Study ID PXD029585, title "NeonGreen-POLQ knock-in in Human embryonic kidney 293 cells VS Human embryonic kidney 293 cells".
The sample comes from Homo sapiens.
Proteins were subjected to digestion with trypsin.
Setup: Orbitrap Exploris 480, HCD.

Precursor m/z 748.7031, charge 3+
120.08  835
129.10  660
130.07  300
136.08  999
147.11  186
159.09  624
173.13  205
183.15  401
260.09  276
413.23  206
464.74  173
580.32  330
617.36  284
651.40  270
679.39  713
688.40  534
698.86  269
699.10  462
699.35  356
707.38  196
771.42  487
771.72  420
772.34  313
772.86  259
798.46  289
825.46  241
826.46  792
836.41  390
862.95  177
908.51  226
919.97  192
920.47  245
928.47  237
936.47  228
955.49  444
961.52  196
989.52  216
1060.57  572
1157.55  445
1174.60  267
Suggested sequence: GDSLSLKGETVNDCHAEIISR
Est. probability: 90%
Elemental formula: C92H154N28O35S
Theoretical neutral mass: 2243.0852 Da
Precursor error: +1.0 ppm
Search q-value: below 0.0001
Taxon: Homo sapiens
Neutral mass: 2243.087 Da
Fragment matches: 260.09 is b3+, 413.23 is y7++, 464.74 is y8++, 617.36 is y5+, 688.40 is y6+, 825.46 is y7+, 836.41 is y15++, 928.47 is y8+, 936.47 is y17++, 1157.55 is y10+